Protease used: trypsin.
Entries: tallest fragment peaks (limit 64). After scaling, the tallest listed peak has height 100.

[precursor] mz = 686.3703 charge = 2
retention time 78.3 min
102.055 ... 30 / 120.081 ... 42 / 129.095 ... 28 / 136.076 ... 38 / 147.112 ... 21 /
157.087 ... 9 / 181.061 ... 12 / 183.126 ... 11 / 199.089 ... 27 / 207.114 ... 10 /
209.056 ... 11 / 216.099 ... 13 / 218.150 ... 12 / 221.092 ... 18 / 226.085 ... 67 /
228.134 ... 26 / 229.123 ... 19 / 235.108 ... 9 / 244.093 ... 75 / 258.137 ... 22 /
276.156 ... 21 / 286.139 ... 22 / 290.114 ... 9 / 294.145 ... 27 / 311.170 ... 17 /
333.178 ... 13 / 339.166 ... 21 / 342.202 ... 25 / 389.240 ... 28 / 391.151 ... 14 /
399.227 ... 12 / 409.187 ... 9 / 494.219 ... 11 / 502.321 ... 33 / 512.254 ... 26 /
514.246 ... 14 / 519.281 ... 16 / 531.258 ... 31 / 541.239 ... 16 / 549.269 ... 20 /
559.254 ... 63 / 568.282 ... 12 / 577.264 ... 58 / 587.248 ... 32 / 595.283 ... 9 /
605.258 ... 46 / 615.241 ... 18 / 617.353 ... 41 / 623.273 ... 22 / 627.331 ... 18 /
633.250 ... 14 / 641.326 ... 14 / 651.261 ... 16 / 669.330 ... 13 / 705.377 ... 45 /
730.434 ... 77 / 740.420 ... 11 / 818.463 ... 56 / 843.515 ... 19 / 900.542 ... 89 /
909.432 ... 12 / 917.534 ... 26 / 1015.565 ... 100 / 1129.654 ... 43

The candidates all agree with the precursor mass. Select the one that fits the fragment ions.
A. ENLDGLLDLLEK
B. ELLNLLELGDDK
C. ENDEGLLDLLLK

A, peptide ENLDGLLDLLEK. b and y ions that find a matching peak: 10 for A, 1 for B and 2 for C.

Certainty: near certain, 99%
Matched peaks:
102.055	a1
147.112	y1
216.099	a2
226.085	b2-18
244.093	b2
276.156	y2
286.139	internal LDG
339.166	b3-18
342.202	internal LLD
389.240	y3
399.227	internal LDGL
502.321	y4
617.353	y5
730.434	y6
843.515	y7
900.542	y8
1015.565	y9